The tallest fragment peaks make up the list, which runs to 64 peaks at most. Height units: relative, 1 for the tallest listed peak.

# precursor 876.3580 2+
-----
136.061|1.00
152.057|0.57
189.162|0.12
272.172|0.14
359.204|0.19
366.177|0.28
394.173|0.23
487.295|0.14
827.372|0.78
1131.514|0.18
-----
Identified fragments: 272.172: y2, 359.204: y3, 394.173: b4-H3PO4, 487.295: y4, 827.372: parent-H3PO4++, 1131.514: y9
Interpretation: [Gln->pyro-Glu]-QNS[Phospho]VEQEEEEKSPR
Probability: 85%
Also possible: none of these - 15%
PTMs: cyclisation to pyroglutamate on the N-terminus and phosphorylation on S3; Formula: C67H107N20O33P; Monoisotopic mass: 1750.7047 Da; Explained intensity: 46%; Bonds covered: 4 of 13; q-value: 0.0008; Protein: Anoctamin (anoh-2, H2L2L3); Protein positions: 579-592; Species: Caenorhabditis elegans; Neutral mass: 1750.701 Da; Order taken from the database: Q1-E5, Q6-E10, P13-R14

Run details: Sample from Caenorhabditis elegans. Sample details: material: whole animals, neuronal proteins labelled by TurboID; genotype: pkc-1(nj3) loss of function; pan-neuronal TurboID; time: young adult; extract: streptavidin-enriched proteins, phosphopeptides. Enzymatic digestion was performed using trypsin. Which instrument and fragmentation? Q Exactive HF and HCD.